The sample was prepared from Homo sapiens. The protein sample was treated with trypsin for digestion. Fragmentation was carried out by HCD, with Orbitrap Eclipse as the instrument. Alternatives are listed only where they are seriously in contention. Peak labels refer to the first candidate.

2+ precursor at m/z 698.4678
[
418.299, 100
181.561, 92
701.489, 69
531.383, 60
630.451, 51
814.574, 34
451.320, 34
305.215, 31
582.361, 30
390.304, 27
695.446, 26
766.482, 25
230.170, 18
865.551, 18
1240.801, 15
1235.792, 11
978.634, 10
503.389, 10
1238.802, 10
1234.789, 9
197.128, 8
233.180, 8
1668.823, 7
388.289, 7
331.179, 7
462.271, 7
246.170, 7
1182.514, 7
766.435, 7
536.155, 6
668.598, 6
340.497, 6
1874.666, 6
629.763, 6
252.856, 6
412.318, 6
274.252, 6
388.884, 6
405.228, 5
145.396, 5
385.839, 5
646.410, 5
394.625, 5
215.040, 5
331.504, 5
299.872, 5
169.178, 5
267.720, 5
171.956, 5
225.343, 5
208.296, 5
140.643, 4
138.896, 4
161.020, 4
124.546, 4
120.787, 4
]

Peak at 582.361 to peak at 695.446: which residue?
They sit 113.085 apart, and that matches leucine or isoleucine (L/I) (residue mass 113.084).

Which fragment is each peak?
451.320: y1 +K(+304.21); 582.361: y2 +M; 695.446: y3 +L; 766.482: y4 +A; 865.551: y5 +V; 978.634: y6 +I; 418.299: b1 +(+304.21)-L; 531.383: b2 +I; 630.451: b3 +V; 701.489: b4 +A; 814.574: b5 +L; 390.304: a1; 503.389: a2; 305.215: cleaved tag

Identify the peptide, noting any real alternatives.
(+304.21)-LIVALMK(+304.21) - very likely; (+304.21)-ILVAIMK(+304.21) - long shot
The I/L forms fit the peaks equally well.

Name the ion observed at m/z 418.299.
Peak m/z 418.299 -> b1: the first residue (L), charge 1+.